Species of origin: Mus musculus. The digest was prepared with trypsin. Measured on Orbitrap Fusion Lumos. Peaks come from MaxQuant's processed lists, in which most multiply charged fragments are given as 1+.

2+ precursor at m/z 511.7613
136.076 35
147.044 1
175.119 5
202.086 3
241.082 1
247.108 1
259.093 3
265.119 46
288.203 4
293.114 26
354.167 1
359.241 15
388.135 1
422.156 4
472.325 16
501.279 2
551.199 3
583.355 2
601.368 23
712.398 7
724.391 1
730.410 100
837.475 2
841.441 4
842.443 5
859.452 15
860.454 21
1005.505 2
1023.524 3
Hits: {"YET[Formyl]ELALR": "90%"}
Modified residues: formylation on T3
Formula: C45H71N11O16
Monoisotopic mass: 1021.5080 Da
Precursor error: +0.0 ppm
Share of listed intensity explained: 88%
Protein: Keratin, type I cuticular Ha2 (Krt32, Q62168)
Position in protein: 144-151
Order not shown by the fragments: none
Labelled peaks:
y6+ 730.410
a2+ 265.119
immonium Y 136.076
b2+ 293.114
y5+ 601.368
y4+ 472.325
y3+ 359.241
y7+ 859.452
y6-H2O+ 712.398
y1+ 175.119
b3+ 422.156
y2+ 288.203
y7-H2O+ 841.441
internal ET[Formyl] 259.093
b4+ 551.199
y5-H2O+ 583.355
internal ET[Formyl]-H2O 241.082
internal ET[Formyl]E 388.135